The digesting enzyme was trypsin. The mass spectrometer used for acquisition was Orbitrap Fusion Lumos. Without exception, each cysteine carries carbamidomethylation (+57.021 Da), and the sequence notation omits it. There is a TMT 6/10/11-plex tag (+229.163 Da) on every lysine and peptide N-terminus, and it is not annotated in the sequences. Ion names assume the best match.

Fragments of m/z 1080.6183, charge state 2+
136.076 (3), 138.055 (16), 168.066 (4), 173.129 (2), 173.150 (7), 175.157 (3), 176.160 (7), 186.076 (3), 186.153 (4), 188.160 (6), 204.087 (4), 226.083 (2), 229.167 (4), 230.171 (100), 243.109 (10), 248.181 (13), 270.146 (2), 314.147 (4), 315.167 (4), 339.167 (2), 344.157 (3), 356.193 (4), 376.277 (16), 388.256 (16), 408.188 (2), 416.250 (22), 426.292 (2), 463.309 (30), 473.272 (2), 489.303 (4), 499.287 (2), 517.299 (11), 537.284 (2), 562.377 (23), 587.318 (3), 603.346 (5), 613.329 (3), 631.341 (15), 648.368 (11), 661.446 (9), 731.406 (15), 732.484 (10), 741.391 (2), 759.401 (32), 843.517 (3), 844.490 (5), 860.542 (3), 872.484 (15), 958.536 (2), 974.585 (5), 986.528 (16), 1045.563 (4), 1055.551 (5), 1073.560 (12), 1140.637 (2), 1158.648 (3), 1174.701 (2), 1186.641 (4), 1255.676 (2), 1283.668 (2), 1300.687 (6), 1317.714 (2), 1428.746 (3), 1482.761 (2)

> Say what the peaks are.
- 230.171: cleaved tag
- 243.109: internal NQ
- 314.147: internal NQA
- 315.167: internal LNS
- 344.157: internal TNQ
- 356.193: internal NQL
- 376.277: y1
- 388.256: a1
- 416.250: b1
- 463.309: y2
- 489.303: a2
- 499.287: b2-H2O
- 517.299: b2
- 562.377: y3
- 603.346: a3
- 613.329: b3-H2O
- 631.341: b3
- 661.446: y4
- 731.406: a4
- 732.484: y5
- 741.391: b4-H2O
- 759.401: b4
- 843.517: y6-NH3
- 844.490: a5
- 860.542: y6
- 872.484: b5
- 958.536: a6
- 974.585: y7
- 986.528: b6
- 1045.563: a7
- 1055.551: b7-H2O
- 1073.560: b7
- 1158.648: a8
- 1174.701: y9
- 1186.641: b8
- 1283.668: b9-NH3
- 1300.687: b9
- 1428.746: b10
- 1482.761: b11-NH3

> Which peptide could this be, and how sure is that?
* WTNQLNSLNQAVVSK	firm